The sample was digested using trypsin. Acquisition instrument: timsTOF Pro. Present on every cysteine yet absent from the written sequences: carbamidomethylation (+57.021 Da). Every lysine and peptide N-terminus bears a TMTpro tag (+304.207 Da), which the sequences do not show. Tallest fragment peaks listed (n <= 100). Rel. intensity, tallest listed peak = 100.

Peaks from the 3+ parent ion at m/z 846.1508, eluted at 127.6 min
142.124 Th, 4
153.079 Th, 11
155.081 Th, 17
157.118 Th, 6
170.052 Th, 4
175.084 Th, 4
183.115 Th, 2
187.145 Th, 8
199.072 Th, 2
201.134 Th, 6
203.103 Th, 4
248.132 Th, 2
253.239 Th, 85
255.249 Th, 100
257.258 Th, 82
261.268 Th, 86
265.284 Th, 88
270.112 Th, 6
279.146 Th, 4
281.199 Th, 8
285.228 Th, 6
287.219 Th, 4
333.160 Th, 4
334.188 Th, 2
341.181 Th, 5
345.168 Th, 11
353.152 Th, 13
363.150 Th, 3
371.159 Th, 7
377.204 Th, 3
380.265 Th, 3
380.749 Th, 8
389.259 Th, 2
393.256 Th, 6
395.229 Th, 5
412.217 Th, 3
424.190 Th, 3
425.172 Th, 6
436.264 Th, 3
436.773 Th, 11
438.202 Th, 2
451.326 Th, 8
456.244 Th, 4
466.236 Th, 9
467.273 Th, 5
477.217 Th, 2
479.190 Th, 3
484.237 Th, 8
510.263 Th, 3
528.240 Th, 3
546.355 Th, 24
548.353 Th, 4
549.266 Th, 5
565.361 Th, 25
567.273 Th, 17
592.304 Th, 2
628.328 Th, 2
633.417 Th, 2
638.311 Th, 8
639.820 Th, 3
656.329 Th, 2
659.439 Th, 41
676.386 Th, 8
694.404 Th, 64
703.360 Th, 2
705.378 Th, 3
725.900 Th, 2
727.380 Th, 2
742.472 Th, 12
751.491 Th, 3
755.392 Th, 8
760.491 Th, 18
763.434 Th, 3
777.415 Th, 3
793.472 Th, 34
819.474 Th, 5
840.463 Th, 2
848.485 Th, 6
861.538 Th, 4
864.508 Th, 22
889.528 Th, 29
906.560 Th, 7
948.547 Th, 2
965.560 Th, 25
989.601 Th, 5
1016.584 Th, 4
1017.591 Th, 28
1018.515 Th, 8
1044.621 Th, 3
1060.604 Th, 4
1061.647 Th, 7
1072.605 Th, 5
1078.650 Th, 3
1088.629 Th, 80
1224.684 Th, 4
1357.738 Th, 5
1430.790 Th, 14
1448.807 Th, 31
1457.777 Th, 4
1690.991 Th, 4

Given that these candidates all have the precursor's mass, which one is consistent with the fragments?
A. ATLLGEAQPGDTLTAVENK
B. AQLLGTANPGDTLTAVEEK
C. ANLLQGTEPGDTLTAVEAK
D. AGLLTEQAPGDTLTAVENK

AGLLTEQAPGDTLTAVENK (D). Matched fragment ions of the b and y series: 13 for A, 1 for B, 1 for C and 16 for D.

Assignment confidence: good, 90%
Peaks accounted for:
| m/z | ion |
|---|---|
| 451.326 | y1 |
| 565.361 | y2 |
| 694.404 | y3 |
| 793.472 | y4 |
| 864.508 | y5 |
| 965.560 | y6 |
| 1078.650 | y7 |
| 676.386 | y10 2+ |
| 1448.807 | y11 |
| 546.355 | b3 |
| 659.439 | b4 |
| 760.491 | b5 |
| 889.528 | b6 |
| 1017.591 | b7 |
| 1088.629 | b8 |
| 1357.738 | b11 |
| 948.547 | y6-NH3 |
| 1430.790 | y11-H2O |
| 742.472 | b5-H2O |
| 1224.684 | b10-H2O |
| 861.538 | a6 |
| 989.601 | a7 |
| 840.463 | precursor-NH3 3+ |
| 371.159 | internal PGDT |
| 484.237 | internal PGDTL |